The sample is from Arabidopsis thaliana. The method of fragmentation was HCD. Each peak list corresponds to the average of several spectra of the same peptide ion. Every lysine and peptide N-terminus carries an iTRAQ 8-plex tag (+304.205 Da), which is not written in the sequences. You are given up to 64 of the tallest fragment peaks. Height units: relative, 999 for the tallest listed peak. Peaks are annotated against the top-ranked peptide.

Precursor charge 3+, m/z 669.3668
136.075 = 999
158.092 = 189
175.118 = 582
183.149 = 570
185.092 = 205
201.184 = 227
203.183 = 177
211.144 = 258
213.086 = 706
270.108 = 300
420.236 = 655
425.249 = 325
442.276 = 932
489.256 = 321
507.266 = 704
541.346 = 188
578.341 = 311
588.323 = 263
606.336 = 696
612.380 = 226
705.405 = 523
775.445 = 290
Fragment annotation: y1 175.118 | y4 442.276 | y5 541.346 | y6 612.380 | y7 775.445 | b1 420.236 | b2 507.266 | b3 606.336 | b4 705.405 | y1-NH3 158.092 | y4-NH3 425.249 | b2-H2O 489.256 | b3-H2O 588.323 | a3 578.341 | internal-PL-CO 183.149 | internal-PD-CO 185.092 | internal-PL 211.144 | internal-PD 213.086 | internal-GPD 270.108 | imm Y 136.075
Suggested sequence: DSVVLSGGPDYAVPLGR - confident
Mods: only the fixed ones
Molecular formula: C82[13C]7H144N23[15N]O28
Calculated monoisotopic mass: 2005.0787 Da
Matched intensity: 96%
Bonds covered: 9 of 16
Protein's organism: Arabidopsis thaliana